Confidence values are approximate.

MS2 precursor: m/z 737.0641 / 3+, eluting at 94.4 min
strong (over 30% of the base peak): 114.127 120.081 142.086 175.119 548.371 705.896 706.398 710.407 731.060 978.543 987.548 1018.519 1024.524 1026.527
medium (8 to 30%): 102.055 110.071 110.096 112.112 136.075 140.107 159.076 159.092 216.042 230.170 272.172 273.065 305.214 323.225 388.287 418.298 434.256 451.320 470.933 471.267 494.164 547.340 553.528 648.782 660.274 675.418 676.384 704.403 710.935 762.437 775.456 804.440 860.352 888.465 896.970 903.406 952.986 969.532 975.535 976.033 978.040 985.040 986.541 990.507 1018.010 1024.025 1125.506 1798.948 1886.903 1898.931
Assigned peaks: 175.119 is y1+, 660.274 is y4+, 860.352 is y6+, 888.465 is y11++, 434.256 is b1+, 547.340 is b2+, 676.384 is b3+, 804.440 is b4+, 675.418 is b6++, 710.935 is b7++, 775.456 is b8++, 896.970 is b9++, 704.403 is precursor-H3PO4+++, 731.060 is precursor-H2O+++, 102.055 is imm. E, 136.075 is imm. Y, 216.042 is imm. Y(ph), 305.214 is whole tag
Call: (tmtpro)-ELEQLK(tmtpro)AEY(ph)LER (0.99)
Molecular formula: C83[13C]14H160N19[15N]4O32P
Intensity explained: 28%
Bond coverage: 9 of 11
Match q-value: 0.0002
Protein: TBC1 domain family member 2A (TBC1D2, Q9BYX2)
Taxon: Homo sapiens
Precursor neutral mass: 2208.170 Da

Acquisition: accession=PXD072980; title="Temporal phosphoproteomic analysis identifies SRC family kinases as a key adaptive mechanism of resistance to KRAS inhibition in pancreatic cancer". Biological source: Homo sapiens. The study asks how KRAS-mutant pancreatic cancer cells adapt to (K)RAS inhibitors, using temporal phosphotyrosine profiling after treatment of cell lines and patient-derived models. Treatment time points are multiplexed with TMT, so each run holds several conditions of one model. The protein sample was treated with trypsin for digestion. Spectra from Orbitrap Exploris 480, fragmentation method HCD.